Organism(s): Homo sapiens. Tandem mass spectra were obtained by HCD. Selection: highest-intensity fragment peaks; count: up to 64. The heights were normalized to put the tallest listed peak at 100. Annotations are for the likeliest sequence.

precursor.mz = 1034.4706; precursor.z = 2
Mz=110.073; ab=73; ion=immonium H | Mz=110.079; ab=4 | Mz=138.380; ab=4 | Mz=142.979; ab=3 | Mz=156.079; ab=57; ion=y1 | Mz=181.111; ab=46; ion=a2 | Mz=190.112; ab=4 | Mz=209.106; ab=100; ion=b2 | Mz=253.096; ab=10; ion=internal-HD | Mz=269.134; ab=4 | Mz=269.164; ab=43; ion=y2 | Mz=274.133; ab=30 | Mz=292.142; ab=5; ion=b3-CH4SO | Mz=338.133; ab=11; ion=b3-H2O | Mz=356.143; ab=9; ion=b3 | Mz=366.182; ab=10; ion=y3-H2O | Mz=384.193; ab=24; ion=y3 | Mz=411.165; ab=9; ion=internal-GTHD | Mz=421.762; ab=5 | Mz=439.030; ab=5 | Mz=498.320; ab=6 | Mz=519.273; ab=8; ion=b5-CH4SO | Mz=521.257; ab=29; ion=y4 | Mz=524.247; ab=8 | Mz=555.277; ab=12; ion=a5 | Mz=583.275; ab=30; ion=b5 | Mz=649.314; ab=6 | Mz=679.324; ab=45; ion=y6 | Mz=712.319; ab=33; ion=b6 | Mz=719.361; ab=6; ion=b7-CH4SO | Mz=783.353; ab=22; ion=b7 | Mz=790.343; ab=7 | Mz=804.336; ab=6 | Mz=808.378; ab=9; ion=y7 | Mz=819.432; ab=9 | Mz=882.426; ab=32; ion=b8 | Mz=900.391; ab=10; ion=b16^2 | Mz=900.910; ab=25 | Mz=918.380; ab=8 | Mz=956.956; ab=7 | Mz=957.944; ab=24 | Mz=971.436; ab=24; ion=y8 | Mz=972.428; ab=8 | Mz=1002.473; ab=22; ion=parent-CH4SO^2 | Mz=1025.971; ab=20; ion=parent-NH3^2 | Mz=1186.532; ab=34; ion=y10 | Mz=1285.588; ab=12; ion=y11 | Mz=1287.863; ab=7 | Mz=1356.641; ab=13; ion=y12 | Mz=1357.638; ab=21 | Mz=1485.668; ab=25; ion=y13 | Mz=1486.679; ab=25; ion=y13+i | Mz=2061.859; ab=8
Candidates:
  HAM[Oxidation]NLEAVNTYEGTHDIH (99%)
Molecular formula: C87H130N26O31S | Explained intensity: 79% | Bonds covered: 13 of 17 | Protein match: Glutaryl-CoA dehydrogenase, mitochondrial (GCDH, Q92947) | Residues: 403-420